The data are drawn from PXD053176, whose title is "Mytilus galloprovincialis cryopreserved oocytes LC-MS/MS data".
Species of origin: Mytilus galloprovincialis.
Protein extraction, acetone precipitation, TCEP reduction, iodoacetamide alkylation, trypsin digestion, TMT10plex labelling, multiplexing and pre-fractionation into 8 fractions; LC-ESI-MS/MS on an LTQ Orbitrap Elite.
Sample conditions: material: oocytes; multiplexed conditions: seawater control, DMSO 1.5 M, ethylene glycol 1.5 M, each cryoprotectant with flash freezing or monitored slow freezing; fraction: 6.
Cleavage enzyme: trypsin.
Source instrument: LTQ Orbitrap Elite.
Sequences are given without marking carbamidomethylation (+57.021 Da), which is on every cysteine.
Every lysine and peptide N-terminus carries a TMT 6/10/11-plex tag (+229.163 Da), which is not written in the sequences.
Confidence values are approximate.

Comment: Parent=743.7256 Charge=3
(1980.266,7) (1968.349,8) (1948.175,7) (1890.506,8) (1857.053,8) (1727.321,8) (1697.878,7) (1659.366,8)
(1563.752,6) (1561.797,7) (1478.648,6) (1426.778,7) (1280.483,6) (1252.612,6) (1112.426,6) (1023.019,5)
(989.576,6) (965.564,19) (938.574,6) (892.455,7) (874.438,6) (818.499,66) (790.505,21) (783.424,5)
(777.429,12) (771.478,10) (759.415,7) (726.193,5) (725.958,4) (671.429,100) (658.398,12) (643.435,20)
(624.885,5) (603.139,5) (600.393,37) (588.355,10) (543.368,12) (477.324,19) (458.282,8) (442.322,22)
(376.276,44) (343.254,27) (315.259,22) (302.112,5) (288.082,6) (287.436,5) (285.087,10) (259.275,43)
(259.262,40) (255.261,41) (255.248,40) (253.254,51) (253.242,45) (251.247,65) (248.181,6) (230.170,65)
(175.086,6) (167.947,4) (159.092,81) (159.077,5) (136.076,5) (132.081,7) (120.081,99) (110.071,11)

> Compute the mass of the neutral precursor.
By the relation M = (m/z − 1.00728) × 3, M is 2228.155 Da.

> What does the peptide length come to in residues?
16 residues long.

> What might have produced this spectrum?
IVTGAFFWDADGDQTK (secure, 99%)

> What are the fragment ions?
376.276 y1, 477.324 y2, 777.429 y5, 892.455 y6, 343.254 b1, 442.322 b2, 543.368 b3, 600.393 b4, 671.429 b5, 818.499 b6, 965.564 b7, 588.355 y3-NH3, 759.415 y5-H2O, 874.438 y6-H2O, 315.259 a1, 643.435 a5, 790.505 a6, 159.077 internal TG, 288.082 internal DGD, 302.112 internal WD, 120.081 immonium F, 159.092 immonium W, 230.170 tag ion

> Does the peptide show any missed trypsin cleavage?
Zero.

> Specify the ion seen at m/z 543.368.
The identity of the m/z 543.368 peak is b3: the first 3 residues (IVT), charge 1+.

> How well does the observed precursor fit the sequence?
The deviation from the calculated m/z of 743.7246 is +1.4 ppm.

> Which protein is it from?
Vitellogenin domain-containing protein (MGAL_10B060088, A0A8B6F476), residues 4604 to 4619.